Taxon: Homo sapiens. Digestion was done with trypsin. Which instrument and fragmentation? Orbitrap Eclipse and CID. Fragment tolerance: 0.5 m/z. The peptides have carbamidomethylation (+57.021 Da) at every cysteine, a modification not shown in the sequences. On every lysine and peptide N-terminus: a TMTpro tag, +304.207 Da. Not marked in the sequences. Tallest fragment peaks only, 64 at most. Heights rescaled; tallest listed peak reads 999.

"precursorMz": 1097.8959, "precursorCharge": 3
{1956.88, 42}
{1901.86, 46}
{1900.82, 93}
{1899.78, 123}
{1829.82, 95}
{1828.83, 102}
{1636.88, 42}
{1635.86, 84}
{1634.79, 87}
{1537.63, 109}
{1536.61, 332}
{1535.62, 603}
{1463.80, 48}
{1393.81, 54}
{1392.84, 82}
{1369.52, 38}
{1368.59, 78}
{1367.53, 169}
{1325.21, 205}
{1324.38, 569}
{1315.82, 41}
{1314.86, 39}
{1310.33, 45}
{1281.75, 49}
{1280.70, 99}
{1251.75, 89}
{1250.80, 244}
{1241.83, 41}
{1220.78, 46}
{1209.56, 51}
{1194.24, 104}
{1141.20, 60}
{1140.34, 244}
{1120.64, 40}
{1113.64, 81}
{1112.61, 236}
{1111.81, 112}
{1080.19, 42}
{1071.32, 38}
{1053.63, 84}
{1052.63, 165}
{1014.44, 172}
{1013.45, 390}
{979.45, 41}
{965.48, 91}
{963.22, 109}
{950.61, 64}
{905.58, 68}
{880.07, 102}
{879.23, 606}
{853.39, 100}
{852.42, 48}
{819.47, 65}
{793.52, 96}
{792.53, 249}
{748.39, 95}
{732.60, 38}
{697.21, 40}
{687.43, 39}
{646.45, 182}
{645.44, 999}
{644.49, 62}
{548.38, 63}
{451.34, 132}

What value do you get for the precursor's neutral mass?
Neutral mass = 3 × (m/z − 1.00728) = 3290.666 Da.

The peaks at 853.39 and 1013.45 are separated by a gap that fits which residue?
gap=160.06; residue=cysteine (C) with carbamidomethylation; residue mass=160.03

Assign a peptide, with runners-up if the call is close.
CCVECPPCPAPPVAGPSVFLFPPK
Confidence: very high
Alternatives: none in contention

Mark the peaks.
ion	m/z
y1	451.34
y2	548.38
y3	645.44
y4	792.53
y5	905.58
y6	1052.63
y10	1392.84
y10²⁺	697.21
y11	1463.80
y11²⁺	732.60
y14²⁺	879.23
y16²⁺	963.22
y19²⁺	1140.34
b4	853.39
b5	1013.45
b8	1367.53
b10	1535.62
b13	1828.83
b14	1899.78
b14²⁺	950.61
b15	1956.88
b18²⁺	1120.64
b19²⁺	1194.24
b20²⁺	1250.80
b21²⁺	1324.38
y8-H2O	1220.78
b18-H2O²⁺	1111.81
b20-H2O²⁺	1241.83
y3 M+1	646.45
y4 M+1	793.52
b5 M+1	1014.44
y6 M+1	1053.63
b8 M+1	1368.59
y10 M+1	1393.81
b10 M+1	1536.61
b13 M+1	1829.82
b14 M+1	1900.82

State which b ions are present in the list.
b4, b5, b8, b10, b13, b14, b15, b18, b19, b20 and b21.

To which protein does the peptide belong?
Immunoglobulin heavy constant gamma 2 (IGHG2, P01859), residues 102 to 125.